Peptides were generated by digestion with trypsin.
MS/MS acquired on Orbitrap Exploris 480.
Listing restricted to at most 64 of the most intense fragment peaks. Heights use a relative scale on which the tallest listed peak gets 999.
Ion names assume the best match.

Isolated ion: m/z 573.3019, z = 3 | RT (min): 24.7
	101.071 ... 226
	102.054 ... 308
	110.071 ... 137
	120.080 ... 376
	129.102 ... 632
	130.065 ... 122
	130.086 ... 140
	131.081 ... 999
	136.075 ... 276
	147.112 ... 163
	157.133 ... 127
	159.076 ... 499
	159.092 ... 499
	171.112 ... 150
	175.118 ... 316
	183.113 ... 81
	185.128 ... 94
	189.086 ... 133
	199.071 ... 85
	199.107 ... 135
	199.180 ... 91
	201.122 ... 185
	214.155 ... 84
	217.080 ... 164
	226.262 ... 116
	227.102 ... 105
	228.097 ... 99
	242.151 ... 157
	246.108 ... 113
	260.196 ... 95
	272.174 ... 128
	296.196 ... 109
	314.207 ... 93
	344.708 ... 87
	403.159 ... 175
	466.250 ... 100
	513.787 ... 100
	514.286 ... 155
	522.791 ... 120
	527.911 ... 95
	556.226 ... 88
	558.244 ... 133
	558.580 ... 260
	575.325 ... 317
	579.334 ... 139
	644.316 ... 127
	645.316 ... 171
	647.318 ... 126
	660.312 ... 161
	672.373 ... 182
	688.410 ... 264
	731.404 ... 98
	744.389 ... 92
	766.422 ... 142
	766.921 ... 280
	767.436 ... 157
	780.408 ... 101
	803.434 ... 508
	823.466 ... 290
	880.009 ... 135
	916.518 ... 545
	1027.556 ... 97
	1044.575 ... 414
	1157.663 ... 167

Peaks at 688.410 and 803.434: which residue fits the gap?
The spacing of 115.024 matches aspartate (D), whose residue mass is 115.027.

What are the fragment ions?
101.071 (imm. Q), 102.054 (imm. E), 131.081 (a2), 159.076 (b2), 159.092 (imm. W), 171.112 (int LG), 175.118 (y1), 189.086 (int SE-CO), 199.071 (int SE-H2O), 214.155 (int LQ-CO), 217.080 (int SE), 228.097 (b3-H2O), 242.151 (int LQ), 246.108 (b3), 344.708 (y6^2+), 403.159 (int SEW), 513.787 (y9-H2O^2+), 522.791 (y9^2+), 575.325 (y5), 579.334 (y10^2+), 672.373 (y11^2+), 688.410 (y6), 780.408 (y13^2+), 803.434 (y7), 916.518 (y8), 1027.556 (y9-NH3), 1044.575 (y9), 1157.663 (y10)

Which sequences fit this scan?
SASEWLQIDLGSQKR (almost certain, 99%)